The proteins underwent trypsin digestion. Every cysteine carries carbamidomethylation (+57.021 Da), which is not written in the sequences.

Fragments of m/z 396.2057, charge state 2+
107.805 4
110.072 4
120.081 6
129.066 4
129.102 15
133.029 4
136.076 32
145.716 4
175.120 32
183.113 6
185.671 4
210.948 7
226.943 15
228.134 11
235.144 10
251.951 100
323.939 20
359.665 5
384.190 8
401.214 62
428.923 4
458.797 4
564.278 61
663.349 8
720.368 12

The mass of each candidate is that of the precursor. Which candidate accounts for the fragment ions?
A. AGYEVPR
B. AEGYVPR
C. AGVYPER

Candidate C. The matched b and y ions number 4 for A, 2 for B and 7 for C.

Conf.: confident
Fragment matches: 401.214 = y3, 564.278 = y4, 136.076 = imm Y, 175.120 = y1, 720.368 = y6, 228.134 = b3, 663.349 = y5, 384.190 = y3-17, 129.066 = b2